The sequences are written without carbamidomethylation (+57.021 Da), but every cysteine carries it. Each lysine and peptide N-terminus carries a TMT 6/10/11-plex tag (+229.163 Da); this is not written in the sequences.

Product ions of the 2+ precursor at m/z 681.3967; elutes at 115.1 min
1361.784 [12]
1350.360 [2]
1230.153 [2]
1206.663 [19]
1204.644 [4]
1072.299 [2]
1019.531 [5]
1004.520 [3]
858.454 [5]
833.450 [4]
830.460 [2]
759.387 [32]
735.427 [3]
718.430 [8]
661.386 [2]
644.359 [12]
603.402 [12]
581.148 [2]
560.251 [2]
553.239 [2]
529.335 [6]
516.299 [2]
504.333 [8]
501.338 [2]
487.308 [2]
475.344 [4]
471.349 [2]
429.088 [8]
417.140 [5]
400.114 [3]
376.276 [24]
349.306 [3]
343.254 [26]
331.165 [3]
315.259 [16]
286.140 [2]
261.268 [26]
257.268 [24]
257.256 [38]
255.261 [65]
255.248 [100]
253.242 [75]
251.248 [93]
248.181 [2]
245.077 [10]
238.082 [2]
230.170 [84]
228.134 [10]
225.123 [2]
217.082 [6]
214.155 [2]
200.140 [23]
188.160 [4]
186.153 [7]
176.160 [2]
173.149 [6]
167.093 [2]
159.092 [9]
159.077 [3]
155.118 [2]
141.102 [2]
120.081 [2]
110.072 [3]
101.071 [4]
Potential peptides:
1. LWDDVQK, very strong
Modifications: only the fixed ones
Elemental formula: C57[13C]8H102N12[15N]2O17
Precursor mass error: +2.3 ppm
Backbone bonds with an ion: 6 of 6
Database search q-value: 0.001
Protein's organism: Cyprinodon variegatus
Peaks accounted for:
101.071 imm. Q
159.092 imm. W
230.170 tag ion
315.259 a1+
343.254 b1+
376.276 y1+
487.308 y2-NH3+
501.338 a2+
504.333 y2+
529.335 b2+
603.402 y3+
644.359 b3+
718.430 y4+
759.387 b4+
830.460 a5+
833.450 y5+
858.454 b5+
1019.531 y6+
1361.784 precursor+

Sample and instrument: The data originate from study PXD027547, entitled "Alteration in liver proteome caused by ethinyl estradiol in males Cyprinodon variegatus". The sample was sourced from Cyprinodon variegatus. The sample: run type: fraction series; material: liver; sex: male; TMT mix: 5 ethinyl estradiol 100 ng/L pools and 5 solvent control (DMSO) pools; time: 7 days exposure. Peptides were produced with trypsin as the protease. MS/MS acquired on LTQ Orbitrap Elite.